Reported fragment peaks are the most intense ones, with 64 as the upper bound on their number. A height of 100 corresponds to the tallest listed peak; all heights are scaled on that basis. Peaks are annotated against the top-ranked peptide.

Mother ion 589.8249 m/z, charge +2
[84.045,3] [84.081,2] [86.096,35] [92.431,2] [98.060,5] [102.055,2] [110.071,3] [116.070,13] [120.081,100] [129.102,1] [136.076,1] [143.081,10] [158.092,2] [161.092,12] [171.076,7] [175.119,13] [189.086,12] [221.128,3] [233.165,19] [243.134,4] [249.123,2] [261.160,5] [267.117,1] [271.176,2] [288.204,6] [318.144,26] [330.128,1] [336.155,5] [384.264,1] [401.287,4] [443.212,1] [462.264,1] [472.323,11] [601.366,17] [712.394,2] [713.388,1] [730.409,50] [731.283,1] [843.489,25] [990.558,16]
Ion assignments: 175.119 y1 +R, 288.204 y2 +I, 401.287 y3 +L, 472.323 y4 +A, 601.366 y5 +E, 730.409 y6 +E, 843.489 y7 +I, 990.558 y8 +F, 189.086 b2 +ST, 336.155 b3 +F, 158.092 y1-NH3, 271.176 y2-NH3, 384.264 y3-NH3, 712.394 y6-H2O, 713.388 y6-NH3, 171.076 b2-H2O, 318.144 b3-H2O, 161.092 a2, 221.128 internal TF-CO, 233.165 internal FI-CO, 243.134 internal IE, 249.123 internal TF, 261.160 internal FI, 330.128 internal EEA, 443.212 internal IEEA, 84.045 immonium E-H2O, 86.096 immonium L/I, 102.055 immonium E, 120.081 immonium F
Best candidate: STFIEEALIR (99%)
Modified residues: none; Theoretical neutral mass: 1177.6343 Da; Bonds covered: 8 of 9; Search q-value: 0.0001

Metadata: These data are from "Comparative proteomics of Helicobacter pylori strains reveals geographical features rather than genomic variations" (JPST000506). Experimental condition: organism: Helicobacter pylori. Proteins were proteolysed with trypsin.